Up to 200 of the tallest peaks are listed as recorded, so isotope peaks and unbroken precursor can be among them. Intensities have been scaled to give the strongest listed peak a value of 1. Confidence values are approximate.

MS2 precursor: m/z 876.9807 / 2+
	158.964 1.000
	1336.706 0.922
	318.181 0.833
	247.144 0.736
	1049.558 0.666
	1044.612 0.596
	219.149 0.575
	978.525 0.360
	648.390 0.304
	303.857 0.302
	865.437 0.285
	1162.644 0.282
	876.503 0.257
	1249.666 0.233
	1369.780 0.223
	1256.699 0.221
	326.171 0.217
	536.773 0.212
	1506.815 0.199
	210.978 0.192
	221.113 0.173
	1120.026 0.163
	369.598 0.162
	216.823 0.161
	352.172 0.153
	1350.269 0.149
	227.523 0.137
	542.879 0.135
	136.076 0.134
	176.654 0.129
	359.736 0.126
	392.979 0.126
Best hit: VFAVSSLALRPDIYTT
ID confidence: secure, 99%
Monoisotopic mass: 1751.9458 Da
Precursor mass error: +0.6 ppm
Share of listed intensity explained: 64%
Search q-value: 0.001
From protein: Peptide/opine/nickel ABC uptake transporter, substrate-binding protein (NCAV_0776, A0A2K5AQR5)
Protein positions: 782-797
Precursor neutral mass: 1751.947 Da
Cleavage: one end was not made by the enzyme
Stretches of unproven order: V1-F2, P11-D12
Annotated peaks:
136.076	Imm-Y
219.149	a2
221.113	y2
247.144	b2
318.181	b3
326.171	int PDI
865.437	y7
978.525	y8
1044.612	b10
1049.558	y9
1162.644	y10
1249.666	y11
1256.699	b12
1336.706	y12
1369.780	b13
1506.815	y14

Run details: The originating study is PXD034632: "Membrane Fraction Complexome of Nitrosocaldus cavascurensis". Biological source: Candidatus Nitrosocaldus cavascurensis. Sample conditions: material: cell membrane fraction; medium: freshwater medium with 1 mM ammonium chloride and 1 mM pyruvate; setting: bioreactor batch culture at 68 °C, pH 7.0; extract: n-dodecyl-beta-D-maltoside solubilized membrane proteins, blue-native PAGE gel bands. The proteins underwent trypsin digestion. The instrument in this experiment was Q Exactive HF. Fragments with a clear isotope pattern were recalculated as singly charged ions.